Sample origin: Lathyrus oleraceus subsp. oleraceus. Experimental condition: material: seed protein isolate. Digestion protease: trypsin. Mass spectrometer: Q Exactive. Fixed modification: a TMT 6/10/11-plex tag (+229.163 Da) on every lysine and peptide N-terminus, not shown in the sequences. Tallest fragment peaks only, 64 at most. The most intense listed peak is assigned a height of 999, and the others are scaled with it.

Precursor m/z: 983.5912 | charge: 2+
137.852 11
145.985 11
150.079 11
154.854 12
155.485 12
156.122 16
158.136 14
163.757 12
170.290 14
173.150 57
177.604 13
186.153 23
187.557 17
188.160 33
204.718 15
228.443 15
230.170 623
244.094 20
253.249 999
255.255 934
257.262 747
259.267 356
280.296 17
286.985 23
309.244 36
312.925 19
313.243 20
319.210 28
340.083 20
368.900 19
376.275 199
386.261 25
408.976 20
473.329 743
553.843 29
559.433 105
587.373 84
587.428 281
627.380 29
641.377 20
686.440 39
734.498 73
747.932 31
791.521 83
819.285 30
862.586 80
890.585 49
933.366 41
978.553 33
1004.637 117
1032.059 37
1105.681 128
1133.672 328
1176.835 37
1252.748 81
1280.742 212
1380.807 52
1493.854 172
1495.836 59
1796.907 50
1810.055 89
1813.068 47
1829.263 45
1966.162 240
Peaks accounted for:
230.17  tag ion
376.28  y1
473.33  y2
559.43  a1
587.37  y3
587.43  b1
686.44  y4
734.50  b2
791.52  b3
890.59  b4
1004.64  b5
1105.68  a6
1133.67  b6
1252.75  a7
1280.74  b7
1493.85  b9
Interpretation: KFGVNEFVNPK - confident, 99%
Modified residues: only the fixed ones
Molecular formula: C84[13C]12H151N18[15N]3O22
Error: +1.1 ppm
Share of listed intensity explained: 42%
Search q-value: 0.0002
Precursor neutral mass: 1965.168 Da
Residues whose order the peaks leave open: none